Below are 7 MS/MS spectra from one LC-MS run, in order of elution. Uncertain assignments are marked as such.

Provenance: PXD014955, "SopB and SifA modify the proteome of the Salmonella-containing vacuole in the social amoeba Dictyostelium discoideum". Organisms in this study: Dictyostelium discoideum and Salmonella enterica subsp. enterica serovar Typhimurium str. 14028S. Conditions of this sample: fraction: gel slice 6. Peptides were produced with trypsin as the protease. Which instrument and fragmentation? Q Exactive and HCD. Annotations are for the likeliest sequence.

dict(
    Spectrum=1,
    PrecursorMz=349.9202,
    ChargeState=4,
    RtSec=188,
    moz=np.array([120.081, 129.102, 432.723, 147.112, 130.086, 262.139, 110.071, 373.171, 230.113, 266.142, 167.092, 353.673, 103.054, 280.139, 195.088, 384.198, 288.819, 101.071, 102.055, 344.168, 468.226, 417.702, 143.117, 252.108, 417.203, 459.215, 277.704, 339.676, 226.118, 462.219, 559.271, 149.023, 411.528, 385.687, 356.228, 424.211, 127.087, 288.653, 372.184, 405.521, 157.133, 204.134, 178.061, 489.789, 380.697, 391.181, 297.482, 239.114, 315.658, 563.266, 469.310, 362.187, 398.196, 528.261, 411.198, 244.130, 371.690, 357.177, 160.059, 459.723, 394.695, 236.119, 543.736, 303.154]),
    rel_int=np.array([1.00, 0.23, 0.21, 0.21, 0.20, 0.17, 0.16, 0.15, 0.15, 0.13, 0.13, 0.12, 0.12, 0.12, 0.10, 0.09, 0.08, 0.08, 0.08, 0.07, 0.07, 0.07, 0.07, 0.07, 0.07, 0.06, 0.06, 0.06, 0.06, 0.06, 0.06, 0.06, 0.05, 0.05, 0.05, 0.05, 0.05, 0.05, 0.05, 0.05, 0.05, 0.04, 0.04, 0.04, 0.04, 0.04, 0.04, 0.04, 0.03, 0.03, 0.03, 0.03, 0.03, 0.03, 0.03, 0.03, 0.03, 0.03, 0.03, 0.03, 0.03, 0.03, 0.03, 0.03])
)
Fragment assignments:
ion	m/z
y1+ +K	147.112
y2+ +D	262.139
y3+ +E	391.181
y4+ +A	462.219
y5+ +T	563.266
y11+++	398.196
b6++	353.673
b6+++	236.119
b7++ +Q	417.702
b8++ +T	468.226
y1-H2O+	129.102
y1-NH3+	130.086
y2-H2O+	244.130
y3-H2O+	373.171
int GH-CO	167.092
int GH	195.088
int QT	230.113
int GHG	252.108
Imm-Q	101.071
Imm-E	102.055
Imm-H	110.071
Imm-F	120.081
Best hit: (+57.02)-FGHGLHQTAEDK [very low] / FGHGLH(+57.02)QTAEDK [very low] / FGH(+57.02)GLHQTAEDK [very low]

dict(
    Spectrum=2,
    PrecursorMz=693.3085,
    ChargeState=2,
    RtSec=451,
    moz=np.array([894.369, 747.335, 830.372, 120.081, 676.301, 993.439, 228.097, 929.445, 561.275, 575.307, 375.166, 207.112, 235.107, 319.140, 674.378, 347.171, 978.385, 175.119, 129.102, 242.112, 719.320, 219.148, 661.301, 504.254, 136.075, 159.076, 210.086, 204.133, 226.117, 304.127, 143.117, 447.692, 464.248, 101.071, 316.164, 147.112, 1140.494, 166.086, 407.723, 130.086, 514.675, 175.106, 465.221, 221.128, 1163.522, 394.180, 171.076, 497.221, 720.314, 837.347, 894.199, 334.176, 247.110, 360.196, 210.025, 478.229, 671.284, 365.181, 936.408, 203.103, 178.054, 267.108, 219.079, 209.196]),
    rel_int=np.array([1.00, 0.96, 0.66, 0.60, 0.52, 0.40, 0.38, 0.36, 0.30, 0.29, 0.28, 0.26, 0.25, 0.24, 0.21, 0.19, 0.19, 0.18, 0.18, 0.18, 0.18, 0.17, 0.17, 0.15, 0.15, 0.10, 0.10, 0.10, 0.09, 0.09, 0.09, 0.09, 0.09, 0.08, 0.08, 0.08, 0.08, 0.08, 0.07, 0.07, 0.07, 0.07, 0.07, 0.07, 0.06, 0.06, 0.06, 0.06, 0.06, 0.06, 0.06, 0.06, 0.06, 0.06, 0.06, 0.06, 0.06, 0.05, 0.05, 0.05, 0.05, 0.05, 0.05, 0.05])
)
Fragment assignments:
ion	m/z
y1+ +R	175.119
y4+ +SNQ	504.254
y5+ +D(+57.02)	676.301
y6+ +A	747.335
y7+ +M(+15.99)	894.369
y7++	447.692
y8+ +V	993.439
y8++	497.221
y9+ +F	1140.494
b2+ +AS	159.076
y7-CH4SO+	830.372
y8-CH4SO+	929.445
y8-CH4SO++	465.221
b3-H2O+	228.097
b4-H2O+	375.166
int SF-CO	207.112
int M(+15.99)A	219.079
int SF	235.107
int VM(+15.99)	247.110
int SFV-H2O	316.164
int SFV	334.176
int FVM(+15.99)	394.180
Imm-Q	101.071
Imm-F	120.081
Best hit: ASSFVM(+15.99)AD(+57.02)SNQR [low]

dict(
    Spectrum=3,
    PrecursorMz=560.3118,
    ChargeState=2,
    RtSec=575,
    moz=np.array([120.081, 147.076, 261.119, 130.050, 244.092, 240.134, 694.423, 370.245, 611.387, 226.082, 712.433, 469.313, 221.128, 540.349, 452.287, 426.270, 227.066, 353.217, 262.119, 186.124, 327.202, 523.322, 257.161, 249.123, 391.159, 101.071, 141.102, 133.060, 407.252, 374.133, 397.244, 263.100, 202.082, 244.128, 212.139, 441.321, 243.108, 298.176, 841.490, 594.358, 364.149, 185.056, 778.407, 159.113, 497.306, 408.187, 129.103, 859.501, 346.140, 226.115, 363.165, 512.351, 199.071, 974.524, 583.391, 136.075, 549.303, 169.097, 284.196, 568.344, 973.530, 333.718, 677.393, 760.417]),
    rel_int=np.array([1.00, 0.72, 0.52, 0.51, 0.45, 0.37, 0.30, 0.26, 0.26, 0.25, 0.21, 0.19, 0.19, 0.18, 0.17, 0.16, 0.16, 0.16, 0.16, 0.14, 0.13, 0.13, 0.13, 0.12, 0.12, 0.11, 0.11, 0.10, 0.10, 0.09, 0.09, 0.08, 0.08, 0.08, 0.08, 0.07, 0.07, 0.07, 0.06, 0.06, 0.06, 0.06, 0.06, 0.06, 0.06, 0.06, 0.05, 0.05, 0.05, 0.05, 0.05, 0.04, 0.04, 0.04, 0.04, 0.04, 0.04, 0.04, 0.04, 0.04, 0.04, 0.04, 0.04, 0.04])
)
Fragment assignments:
ion	m/z
y1+ +Q	147.076
y2+ +N	261.119
y3+ +F	408.187
b2+ +(+57.02)-AK	257.161
b3+ +L	370.245
b4+ +V	469.313
b5+ +A	540.349
b6+ +A	611.387
b7+ +T	712.433
b8+ +F	859.501
y1-NH3+	130.050
y2-H2O+	243.108
y2-NH3+	244.092
y3-NH3+	391.159
y9-NH3+	974.524
b2-NH3+	240.134
b3-NH3+	353.217
b4-NH3+	452.287
b5-NH3+	523.322
b6-NH3+	594.358
b7-H2O+	694.423
b8-H2O+	841.490
a1+	101.071
a5+	512.351
a6+	583.391
int TF-CO	221.128
int AAT	244.128
int TF	249.123
int FN	262.119
int LVA	284.196
int TFN	363.165
Imm-F	120.081
Best hit: (+57.02)-AKLVAATFNQ [medium]

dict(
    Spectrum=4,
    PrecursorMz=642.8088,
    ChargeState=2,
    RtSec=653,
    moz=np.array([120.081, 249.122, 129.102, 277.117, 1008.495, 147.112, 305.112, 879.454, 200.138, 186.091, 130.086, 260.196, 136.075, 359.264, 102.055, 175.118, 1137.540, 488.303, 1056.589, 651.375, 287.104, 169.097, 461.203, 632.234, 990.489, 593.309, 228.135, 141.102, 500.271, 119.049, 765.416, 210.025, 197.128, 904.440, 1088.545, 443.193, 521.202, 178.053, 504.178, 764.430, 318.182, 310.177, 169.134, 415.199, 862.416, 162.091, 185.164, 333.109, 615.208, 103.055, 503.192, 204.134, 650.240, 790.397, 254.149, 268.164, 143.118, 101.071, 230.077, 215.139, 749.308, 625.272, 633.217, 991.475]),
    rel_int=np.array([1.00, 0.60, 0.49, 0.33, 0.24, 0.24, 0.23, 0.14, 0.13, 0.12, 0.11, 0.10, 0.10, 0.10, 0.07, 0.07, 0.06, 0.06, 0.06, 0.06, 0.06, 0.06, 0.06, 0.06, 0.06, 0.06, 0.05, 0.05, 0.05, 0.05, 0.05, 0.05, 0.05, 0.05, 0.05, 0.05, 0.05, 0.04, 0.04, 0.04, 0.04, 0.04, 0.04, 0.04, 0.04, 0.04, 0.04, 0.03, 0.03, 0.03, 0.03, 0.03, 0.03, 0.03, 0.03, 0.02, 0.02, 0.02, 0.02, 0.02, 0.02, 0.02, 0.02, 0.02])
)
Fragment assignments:
ion	m/z
y1+ +K	147.112
y2+ +I	260.196
y3+ +V	359.264
y4+ +Q(+0.98)	488.303
y5+ +Y	651.375
y6+ +N	765.416
y7+ +N	879.454
y8+ +E	1008.495
y9+ +E	1137.540
b2+ +FE	277.117
y1-H2O+	129.102
y1-NH3+	130.086
y8-H2O+	990.489
y8-NH3+	991.475
a2+	249.122
Imm-E	102.055
Imm-F	120.081
Imm-Y	136.075
Best hit: FEENNYQ(+0.98)VIK [high]
Matched intensity: 64%
From protein: V-type proton ATPase subunit H (vatH, Q8MML6)

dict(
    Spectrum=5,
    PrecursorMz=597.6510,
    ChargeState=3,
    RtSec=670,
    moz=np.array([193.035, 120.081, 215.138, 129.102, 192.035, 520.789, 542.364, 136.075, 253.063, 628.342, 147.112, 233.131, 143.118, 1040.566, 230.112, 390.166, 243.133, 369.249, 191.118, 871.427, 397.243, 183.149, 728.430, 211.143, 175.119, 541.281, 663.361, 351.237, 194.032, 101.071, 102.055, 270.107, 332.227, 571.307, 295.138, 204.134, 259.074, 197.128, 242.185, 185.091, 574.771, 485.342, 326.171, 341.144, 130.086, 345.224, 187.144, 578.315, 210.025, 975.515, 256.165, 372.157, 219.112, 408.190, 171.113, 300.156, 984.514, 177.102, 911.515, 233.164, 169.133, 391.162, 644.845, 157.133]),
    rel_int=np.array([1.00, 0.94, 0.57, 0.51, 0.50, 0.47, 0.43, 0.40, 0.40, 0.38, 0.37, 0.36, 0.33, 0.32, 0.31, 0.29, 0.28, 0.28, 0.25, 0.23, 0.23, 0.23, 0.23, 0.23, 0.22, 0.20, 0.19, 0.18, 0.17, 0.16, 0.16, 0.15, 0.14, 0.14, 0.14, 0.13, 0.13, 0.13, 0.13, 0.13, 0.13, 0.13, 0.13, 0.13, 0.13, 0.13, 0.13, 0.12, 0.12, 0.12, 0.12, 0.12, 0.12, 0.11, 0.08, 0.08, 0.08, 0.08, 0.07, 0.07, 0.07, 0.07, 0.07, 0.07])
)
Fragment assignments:
ion	m/z
y1+ +K	147.112
y2+ +K(+57.02)	332.227
y4+ +PI	542.364
y6+ +GE	728.430
y9+ +PSQ	1040.566
y9++	520.789
y10++ +T	571.307
y11++ +F	644.845
b2+ +LE	243.133
b3+ +M(+15.99)	390.166
y1-H2O+	129.102
y1-NH3+	130.086
b3-CH4SO+	326.171
b3-H2O+	372.157
a2+	215.138
int M(+15.99)IF	408.190
Imm-Q	101.071
Imm-E	102.055
Imm-F	120.081
Best hit: LEM(+15.99)IFTPSQGEPIK(+57.02)K [medium]

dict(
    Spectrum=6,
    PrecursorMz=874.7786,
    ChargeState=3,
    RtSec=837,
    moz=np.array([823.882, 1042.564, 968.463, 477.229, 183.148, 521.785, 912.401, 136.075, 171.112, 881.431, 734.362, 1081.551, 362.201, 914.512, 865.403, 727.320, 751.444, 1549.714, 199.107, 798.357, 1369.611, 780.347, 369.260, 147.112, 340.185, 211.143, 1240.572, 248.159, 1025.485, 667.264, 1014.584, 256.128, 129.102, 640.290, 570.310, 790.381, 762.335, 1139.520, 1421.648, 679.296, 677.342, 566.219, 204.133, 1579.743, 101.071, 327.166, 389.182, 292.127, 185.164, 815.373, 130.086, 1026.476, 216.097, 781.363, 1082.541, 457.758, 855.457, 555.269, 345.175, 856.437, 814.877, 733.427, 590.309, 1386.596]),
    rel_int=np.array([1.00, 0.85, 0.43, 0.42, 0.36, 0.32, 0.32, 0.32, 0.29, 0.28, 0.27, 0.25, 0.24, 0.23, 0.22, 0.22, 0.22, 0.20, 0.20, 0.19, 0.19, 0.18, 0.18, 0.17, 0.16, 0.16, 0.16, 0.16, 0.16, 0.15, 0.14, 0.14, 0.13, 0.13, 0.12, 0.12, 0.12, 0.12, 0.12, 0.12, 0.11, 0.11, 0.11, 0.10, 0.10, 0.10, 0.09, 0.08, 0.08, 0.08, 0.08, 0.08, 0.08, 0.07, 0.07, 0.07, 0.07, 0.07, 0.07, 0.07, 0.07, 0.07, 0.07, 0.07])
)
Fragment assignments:
ion	m/z
y1+ +K	147.112
y2+ +G	204.133
y5+ +GSE	477.229
y6+ +Y	640.290
y7+ +S	727.320
y8+ +A	798.357
y9+ +N	912.401
y10+ +L	1025.485
y11+ +N	1139.520
y12+ +T	1240.572
y13+ +E	1369.611
y15+ +PI	1579.743
y15++	790.381
b3+ +VLR	369.260
b7+	751.444
b8+ +Y	914.512
b8++	457.758
b9+ +Q	1042.564
b9++	521.785
b10++ +P	570.310
b15++	855.457
y1-H2O+	129.102
y1-NH3+	130.086
y8-H2O+	780.347
b7-H2O+	733.427
a2+	185.164
int PI-CO	183.148
int PI	211.143
int TN	216.097
int YQ	292.127
int PIE	340.185
int YQP	389.182
Imm-Q	101.071
Imm-Y	136.075
Best hit: VLRPPSTYQPIETNLNASYGSEGK as its M+1 isotope [high]
Matched intensity: 54%
From protein: Pyruvate dehydrogenase complex subunit homolog DDB_G0271564, mitochondrial (pdhX, Q86AD5)

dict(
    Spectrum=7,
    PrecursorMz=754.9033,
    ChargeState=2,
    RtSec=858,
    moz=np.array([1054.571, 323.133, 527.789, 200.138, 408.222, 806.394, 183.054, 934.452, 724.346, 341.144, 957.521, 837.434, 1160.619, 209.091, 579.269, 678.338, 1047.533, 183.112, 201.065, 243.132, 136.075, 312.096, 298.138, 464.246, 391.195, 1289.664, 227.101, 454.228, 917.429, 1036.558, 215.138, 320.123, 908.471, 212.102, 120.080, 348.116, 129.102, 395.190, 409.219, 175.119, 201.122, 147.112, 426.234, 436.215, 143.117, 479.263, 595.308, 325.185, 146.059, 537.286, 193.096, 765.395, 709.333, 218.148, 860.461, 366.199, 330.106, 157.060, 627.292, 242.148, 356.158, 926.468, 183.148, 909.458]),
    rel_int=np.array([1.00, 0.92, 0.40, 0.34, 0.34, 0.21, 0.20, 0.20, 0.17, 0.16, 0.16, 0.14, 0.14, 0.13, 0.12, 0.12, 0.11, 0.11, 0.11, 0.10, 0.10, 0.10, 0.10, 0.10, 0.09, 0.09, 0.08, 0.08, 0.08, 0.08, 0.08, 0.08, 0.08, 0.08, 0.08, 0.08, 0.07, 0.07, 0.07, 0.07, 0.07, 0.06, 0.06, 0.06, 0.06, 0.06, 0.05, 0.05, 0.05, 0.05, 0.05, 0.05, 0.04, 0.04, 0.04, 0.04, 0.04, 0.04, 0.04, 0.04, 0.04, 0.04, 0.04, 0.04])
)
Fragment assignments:
ion	m/z
y1+ +K	147.112
y2+ +A	218.148
y8+	860.461
y9+ +P	957.521
y9++	479.263
y10+ +P	1054.571
y10++	527.789
b2+ +EP	227.101
b3+ +N	341.144
b4+ +I	454.228
y1-H2O+	129.102
y2-H2O+	200.138
y2-NH3+	201.122
y10-H2O+	1036.558
b2-H2O+	209.091
b3-H2O+	323.133
b4-H2O+	436.215
b9-H2O+	917.429
a4+	426.234
int PN	212.102
int LE-CO	215.138
int LE	243.132
int PAE	298.138
int PNI	325.185
int PPAE	395.190
int PPAESL	595.308
int PAESLE	627.292
Best hit: EPNIPPAESLEIAK as its M+1 isotope [high]
Matched intensity: 56%
From protein: Actin-related protein 3 (arpC, P42528)